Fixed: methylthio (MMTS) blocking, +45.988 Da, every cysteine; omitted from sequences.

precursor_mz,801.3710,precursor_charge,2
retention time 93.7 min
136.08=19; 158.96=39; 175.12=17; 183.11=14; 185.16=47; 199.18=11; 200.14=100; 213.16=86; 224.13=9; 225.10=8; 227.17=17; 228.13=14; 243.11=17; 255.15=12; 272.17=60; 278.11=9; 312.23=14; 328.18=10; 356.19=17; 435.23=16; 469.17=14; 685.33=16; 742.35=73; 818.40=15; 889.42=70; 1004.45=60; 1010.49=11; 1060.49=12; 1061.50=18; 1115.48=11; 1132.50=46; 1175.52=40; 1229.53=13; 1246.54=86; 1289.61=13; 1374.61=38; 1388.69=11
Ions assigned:
175.12  y1 +R
272.17  y2 +P
435.23  y3 +Y
685.33  y5 +SY
742.35  y6 +G
889.42  y7 +F
1132.50  y9 +QD
1246.54  y10 +N
1374.61  y11 +Q
228.13  b2 +NL
356.19  b3 +Q
1004.45  b9
255.15  y2-NH3
1115.48  y9-NH3
1229.53  y10-NH3
200.14  a2
243.11  int QN
136.08  Y immonium
Possible peptides:
#1 NLQNQDFGSYYPR: 0.99
Molecular formula: C71H100N20O23 | Monoisotopic mass: 1600.7270 Da | Intensity explained: 63% | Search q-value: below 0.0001 | Organism: Saccharomyces cerevisiae | Precursor neutral mass: 1600.727 Da | Order not shown by the fragments: N1-L2, Q5-D6

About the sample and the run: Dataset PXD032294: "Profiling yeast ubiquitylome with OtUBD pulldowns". Source species: Saccharomyces cerevisiae. Experimental condition: material: whole cell lysate, affinity pulldown eluate; medium: YPD; time: mid-exponential phase. Protein digestion was performed with trypsin. MS/MS acquired on Q Exactive.